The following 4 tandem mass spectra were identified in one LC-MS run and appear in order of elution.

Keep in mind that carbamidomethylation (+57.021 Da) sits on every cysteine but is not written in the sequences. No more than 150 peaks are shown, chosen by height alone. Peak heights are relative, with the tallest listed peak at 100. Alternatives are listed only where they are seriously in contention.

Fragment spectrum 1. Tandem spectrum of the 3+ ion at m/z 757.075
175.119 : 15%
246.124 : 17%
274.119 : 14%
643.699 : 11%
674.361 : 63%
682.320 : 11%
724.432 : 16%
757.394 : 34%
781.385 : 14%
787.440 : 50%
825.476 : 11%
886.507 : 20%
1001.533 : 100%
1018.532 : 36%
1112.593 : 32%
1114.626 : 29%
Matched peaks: [(175.12, "y1"), (674.36, "y7"), (787.44, "y8"), (886.51, "y9"), (1001.53, "y10"), (1018.53, "b9"), (1114.63, "y11")]
Interpretation: RLKADESFAHIDVIGGNVATR
Confidence in the match: probable
Alternative assignments: none in contention
Bond coverage: 7 of 20 | Precursor neutral mass: 2268.203 Da

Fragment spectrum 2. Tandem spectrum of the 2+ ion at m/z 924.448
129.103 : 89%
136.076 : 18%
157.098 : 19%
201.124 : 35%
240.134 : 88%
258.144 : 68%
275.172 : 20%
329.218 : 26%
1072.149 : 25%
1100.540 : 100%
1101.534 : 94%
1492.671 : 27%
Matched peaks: [(129.10, "y1-H2O"), (157.10, "GV internal"), (201.12, "b2"), (240.13, "b3-H2O"), (258.14, "b3"), (275.17, "y2"), (1100.54, "y9"), (1101.53, "y9 isotope")]
Interpretation: VTGVEDFPADNEWIQK
Confidence in the match: probable
Alternative assignments: none in contention
Bond coverage: 4 of 15 | Precursor neutral mass: 1846.881 Da

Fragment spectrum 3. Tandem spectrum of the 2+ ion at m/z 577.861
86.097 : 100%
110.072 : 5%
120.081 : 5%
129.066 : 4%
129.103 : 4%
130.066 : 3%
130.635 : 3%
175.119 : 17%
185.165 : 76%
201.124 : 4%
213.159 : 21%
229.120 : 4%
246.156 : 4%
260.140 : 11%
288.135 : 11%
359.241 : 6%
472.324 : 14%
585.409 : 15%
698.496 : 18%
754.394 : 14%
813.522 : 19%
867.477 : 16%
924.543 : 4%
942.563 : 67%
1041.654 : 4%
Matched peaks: [(86.10, "imm(L/I)"), (175.12, "y1"), (185.17, "a2"), (201.12, "VE-CO internal"), (213.16, "b2"), (229.12, "VE internal"), (246.16, "y2"), (359.24, "y3"), (472.32, "y4"), (585.41, "y5"), (698.50, "y6"), (813.52, "y7"), (942.56, "y8")]
Interpretation: LVEDLLLLAR
Confidence in the match: confident
Alternative assignments: none in contention
Bond coverage: 8 of 9 | Precursor neutral mass: 1153.707 Da

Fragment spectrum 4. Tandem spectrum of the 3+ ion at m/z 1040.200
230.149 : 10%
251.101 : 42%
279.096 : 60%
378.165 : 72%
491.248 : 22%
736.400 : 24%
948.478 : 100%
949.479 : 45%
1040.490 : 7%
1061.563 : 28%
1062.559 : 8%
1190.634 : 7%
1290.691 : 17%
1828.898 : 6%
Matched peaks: [(230.15, "TK internal"), (251.10, "a2"), (279.10, "b2"), (378.17, "b3"), (491.25, "b4"), (736.40, "y6"), (948.48, "y8"), (949.48, "y8 isotope"), (1061.56, "y9"), (1062.56, "y9 isotope"), (1290.69, "y11"), (1828.90, "b16")]
Interpretation: DYVLLDCTHLGAEVLETKLPDITEFAR
Confidence in the match: probable
Alternative assignments: none in contention
Bond coverage: 7 of 26 | Precursor neutral mass: 3117.578 Da

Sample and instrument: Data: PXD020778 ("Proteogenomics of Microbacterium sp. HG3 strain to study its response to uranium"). Sample species: Microbacterium sp. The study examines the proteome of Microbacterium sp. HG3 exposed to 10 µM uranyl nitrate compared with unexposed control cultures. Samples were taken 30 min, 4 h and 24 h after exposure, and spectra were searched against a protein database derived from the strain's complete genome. Sample conditions: strain: HG3. The digestion used trypsin. Note that the instrument was Q Exactive HF.